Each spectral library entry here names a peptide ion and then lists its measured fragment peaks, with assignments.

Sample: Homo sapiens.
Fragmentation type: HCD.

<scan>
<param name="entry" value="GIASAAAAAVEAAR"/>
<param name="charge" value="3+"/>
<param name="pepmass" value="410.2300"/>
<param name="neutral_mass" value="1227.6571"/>
<mz_values>110.072 115.087 120.081 129.103 130.087 131.082 136.076 143.082 143.118 147.113 158.093 159.077 166.061 171.113 175.120 212.103 214.119 230.114 249.159 251.150 273.158 283.140 284.159 285.158 295.012 301.154 302.132 305.991 310.175 317.195 318.194 327.081 327.168 337.021 344.194 354.177 358.697 361.183 369.125 372.186 389.551 398.207 414.214 415.216 423.259 424.265 425.214 427.182 428.228 429.214 446.236 474.268 524.289 527.282 542.293 545.305 572.339 585.327 595.314 613.326 616.342 687.378 758.410 829.451</mz_values>
<intensity_values>18 8 70 21 14 6 29 7 100 29 6 13 8 35 34 22 8 20 8 21 5 15 11 12 53 6 5 26 33 38 4 11 5 5 5 13 5 15 12 5 14 5 24 35 14 24 6 4 7 6 91 15 5 5 17 51 13 5 13 6 55 44 25 21</intensity_values>
<annotation>"" "internal AA-CO" "" "" "" "internal AS-CO" "" "internal AA" "a2" "" "y1-NH3" "internal AS" "" "b2" "y1" "internal ASA-H2O" "internal AAA" "internal ASA" "" "" "y5²⁺" "" "" "internal AAAA" "" "" "" "" "" "y3" "" "" "" "" "y7²⁺" "" "" "" "" "" "" "" "" "" "" "" "" "" "y4-H2O" "y4-NH3" "y4" "" "b7-H2O" "" "b7" "y5" "" "" "b8-H2O" "b8" "y6" "y7" "y8" "y9"</annotation>
</scan>
Confidence in the match: probable